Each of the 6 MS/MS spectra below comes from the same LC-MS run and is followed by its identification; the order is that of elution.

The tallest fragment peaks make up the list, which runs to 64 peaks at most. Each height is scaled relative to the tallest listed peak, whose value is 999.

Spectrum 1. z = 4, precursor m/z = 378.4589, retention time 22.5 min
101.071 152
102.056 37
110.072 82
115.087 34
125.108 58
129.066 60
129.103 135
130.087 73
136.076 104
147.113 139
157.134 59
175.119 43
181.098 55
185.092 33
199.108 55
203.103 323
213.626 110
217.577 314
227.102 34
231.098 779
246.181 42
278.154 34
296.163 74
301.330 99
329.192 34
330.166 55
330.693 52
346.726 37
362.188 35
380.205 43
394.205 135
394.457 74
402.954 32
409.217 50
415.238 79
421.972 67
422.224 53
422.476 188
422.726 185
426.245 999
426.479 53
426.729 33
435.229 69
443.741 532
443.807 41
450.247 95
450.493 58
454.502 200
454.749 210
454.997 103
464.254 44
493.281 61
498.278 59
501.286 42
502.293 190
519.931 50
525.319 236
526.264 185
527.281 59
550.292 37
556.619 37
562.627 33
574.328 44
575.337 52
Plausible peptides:
- RPGSQVPEVTRER	strong
Matched intensity: 13%
Stretches of unproven order: R1-V6, P7-E8, V9-E12
Marked peaks: {"y1": 175.119, "y5^2": 330.693, "y7^2": 443.741, "y7^3": 296.163, "y7-17^2": 435.229, "b4-18": 380.205, "imm Q": 101.071, "imm E": 102.056}

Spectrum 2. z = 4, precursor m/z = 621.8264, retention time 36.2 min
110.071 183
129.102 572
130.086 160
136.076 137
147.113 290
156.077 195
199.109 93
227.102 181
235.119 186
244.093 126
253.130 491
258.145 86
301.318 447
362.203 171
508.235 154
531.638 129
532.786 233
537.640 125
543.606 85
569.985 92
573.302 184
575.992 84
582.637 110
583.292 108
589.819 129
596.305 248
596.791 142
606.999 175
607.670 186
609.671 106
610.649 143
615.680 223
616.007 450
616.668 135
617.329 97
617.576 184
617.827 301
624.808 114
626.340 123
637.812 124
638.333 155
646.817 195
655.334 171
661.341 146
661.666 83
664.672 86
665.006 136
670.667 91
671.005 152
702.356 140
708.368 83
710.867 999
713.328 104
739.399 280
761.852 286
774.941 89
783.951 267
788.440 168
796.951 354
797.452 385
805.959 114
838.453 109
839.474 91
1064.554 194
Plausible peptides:
- NISRRASYNETKPEVTYISQK	strong
Matched intensity: 40%
Stretches of unproven order: N1-E10, P13-E14, T16-Y17, S19-Q20
Marked peaks: {"y1": 147.113, "y3": 362.203, "y6": 739.399, "y7": 838.453, "y9": 1064.554, "y9^2": 532.786, "b10^2": 596.305, "b11^2": 646.817, "b12^2": 710.867, "b15^3": 582.637, "b17^3": 670.667, "b18^3": 708.368, "y1-18": 129.102, "y1-17": 130.086, "y2-17": 258.145, "b11-18^2": 637.812, "b12-17^2": 702.356, "prec-18^4": 617.329, "prec-17^4": 617.576, "imm Y": 136.076, "prec-17^4 isotope": 617.827, "b17^3 isotope": 671.005}

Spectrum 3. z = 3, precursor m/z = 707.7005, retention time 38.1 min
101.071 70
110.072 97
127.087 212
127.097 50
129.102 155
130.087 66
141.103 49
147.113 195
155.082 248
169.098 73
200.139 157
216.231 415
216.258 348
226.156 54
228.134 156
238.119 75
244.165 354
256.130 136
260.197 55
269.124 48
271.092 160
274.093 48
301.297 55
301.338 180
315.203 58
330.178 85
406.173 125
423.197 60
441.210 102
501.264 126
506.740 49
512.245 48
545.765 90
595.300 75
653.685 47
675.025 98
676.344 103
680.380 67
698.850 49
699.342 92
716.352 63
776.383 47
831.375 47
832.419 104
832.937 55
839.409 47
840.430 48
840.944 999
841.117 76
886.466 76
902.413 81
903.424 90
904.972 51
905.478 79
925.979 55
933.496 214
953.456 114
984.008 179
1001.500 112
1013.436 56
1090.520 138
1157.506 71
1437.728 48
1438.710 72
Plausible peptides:
- GPTGQPQARVQPQTQMTAPK	strong
Matched intensity: 52%
Stretches of unproven order: G1-P2, P6-Q11, P12-T17
Marked peaks: {"y1": 147.113, "y2": 244.165, "y3": 315.203, "y9": 1001.500, "y9^2": 501.264, "y15^2": 840.944, "y16^2": 904.972, "y17^2": 933.496, "y18^2": 984.008, "b2": 155.082, "b3": 256.130, "b5": 441.210, "y1-18": 129.102, "y1-17": 130.087, "y2-18": 226.156, "y15-17^2": 832.419, "b3-18": 238.119, "b5-18": 423.197, "a2": 127.087, "a3": 228.134, "int(AP-28)": 141.103, "int(AP)": 169.098, "int(PQARVQ)": 680.380, "imm Q": 101.071, "y16^2 isotope": 905.478}

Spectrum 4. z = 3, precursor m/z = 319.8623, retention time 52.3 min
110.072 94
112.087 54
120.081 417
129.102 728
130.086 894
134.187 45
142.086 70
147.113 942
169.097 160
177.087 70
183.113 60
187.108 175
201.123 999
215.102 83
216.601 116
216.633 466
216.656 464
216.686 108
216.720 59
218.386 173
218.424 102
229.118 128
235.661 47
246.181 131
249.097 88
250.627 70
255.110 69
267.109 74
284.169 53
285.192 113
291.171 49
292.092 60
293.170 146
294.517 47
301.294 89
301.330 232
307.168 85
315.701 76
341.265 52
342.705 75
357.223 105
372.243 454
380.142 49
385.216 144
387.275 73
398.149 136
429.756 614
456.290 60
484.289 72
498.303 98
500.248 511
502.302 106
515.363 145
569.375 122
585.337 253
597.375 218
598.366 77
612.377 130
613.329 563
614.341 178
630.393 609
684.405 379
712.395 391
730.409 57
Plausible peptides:
- VDLDRLVK	very strong
Matched intensity: 49%
Stretches of unproven order: R5-L6
Marked peaks: {"y1": 147.113, "y2": 246.181, "y4": 515.363, "y5": 630.393, "y5^2": 315.701, "y6^2": 372.243, "y7^2": 429.756, "b2": 215.102, "b6": 712.395, "y1-18": 129.102, "y1-17": 130.086, "y5-18": 612.377, "a2": 187.108, "a6": 684.405, "int(LDR)": 385.216, "int(DRLV)": 484.289, "int(LDRL)": 498.303, "int(DLDR)": 500.248, "imm R-17": 112.087}

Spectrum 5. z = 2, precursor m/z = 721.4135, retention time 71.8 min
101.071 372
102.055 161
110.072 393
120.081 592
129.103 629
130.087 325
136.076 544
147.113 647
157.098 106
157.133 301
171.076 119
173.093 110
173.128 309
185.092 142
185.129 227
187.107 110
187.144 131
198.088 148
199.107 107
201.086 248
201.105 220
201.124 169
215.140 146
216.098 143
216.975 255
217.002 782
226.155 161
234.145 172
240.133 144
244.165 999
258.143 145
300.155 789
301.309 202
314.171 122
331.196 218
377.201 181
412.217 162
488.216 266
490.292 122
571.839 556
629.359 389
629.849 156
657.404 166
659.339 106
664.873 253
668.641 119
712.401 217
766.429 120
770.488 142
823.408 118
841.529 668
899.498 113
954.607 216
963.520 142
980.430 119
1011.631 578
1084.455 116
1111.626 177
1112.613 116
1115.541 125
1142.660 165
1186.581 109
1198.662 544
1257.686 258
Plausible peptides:
- LADMGIAIRVASPK	very strong
Matched intensity: 57%
Stretches of unproven order: R9-A11
Marked peaks: {"y1": 147.113, "y2": 244.165, "y3": 331.196, "y6": 657.404, "y7": 770.488, "y8": 841.529, "y9": 954.607, "y10": 1011.631, "y11": 1142.660, "y11^2": 571.839, "y12": 1257.686, "y12^2": 629.359, "y13^2": 664.873, "b2": 185.129, "b3": 300.155, "b5": 488.216, "b11": 1111.626, "b12": 1198.662, "y1-18": 129.103, "y1-17": 130.087, "y2-18": 226.155, "y3-17": 314.171, "a2": 157.133, "prec-18^2": 712.401, "int(SP-28)": 157.098, "int(SP)": 185.092, "int(VAS-18)": 240.133, "int(VAS)": 258.143}

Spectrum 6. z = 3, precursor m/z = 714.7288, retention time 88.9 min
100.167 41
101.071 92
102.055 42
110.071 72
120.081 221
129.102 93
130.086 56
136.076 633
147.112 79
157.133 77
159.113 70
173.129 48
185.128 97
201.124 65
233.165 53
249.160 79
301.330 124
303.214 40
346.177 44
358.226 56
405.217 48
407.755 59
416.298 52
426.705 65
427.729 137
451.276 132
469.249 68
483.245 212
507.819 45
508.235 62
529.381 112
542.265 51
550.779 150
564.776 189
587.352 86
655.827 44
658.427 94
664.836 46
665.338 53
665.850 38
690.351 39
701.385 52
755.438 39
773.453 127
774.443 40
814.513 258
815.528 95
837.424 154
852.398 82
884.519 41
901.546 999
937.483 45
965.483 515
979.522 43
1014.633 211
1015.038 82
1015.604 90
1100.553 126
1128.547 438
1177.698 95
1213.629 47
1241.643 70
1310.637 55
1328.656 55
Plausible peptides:
- IAERYGFQYISVGELLRK	very strong
Matched intensity: 75%
Stretches of unproven order: E3-G6
Marked peaks: {"y1": 147.112, "y2": 303.214, "y3": 416.298, "y4": 529.381, "y5": 658.427, "y6^2": 358.226, "y7": 814.513, "y8": 901.546, "y8^2": 451.276, "y9": 1014.633, "y9^2": 507.819, "y10": 1177.698, "y16^2": 979.522, "y17^2": 1015.038, "b2": 185.128, "b6": 690.351, "b7": 837.424, "b8": 965.483, "b8^2": 483.245, "b9": 1128.547, "b9^2": 564.776, "b11": 1328.656, "b11^2": 664.836, "y1-18": 129.102, "y1-17": 130.086, "y8-17": 884.519, "b11-18^2": 655.827, "a2": 157.133, "a8": 937.483, "a9": 1100.553, "int(IS-28)": 173.129, "int(IS)": 201.124, "imm Q": 101.071, "imm E": 102.055, "imm F": 120.081, "imm Y": 136.076, "b11^2 isotope": 665.338}

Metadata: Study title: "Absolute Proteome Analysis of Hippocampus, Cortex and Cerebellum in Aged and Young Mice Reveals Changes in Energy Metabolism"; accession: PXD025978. The sample derives from Mus musculus. Sample conditions: strain: C57BL/10J; extract: SDS lysate, MED FASP LysC and trypsin digest. The peptides result from digestion with trypsin. Fragment spectra were generated by HCD and measured on Q Exactive HF.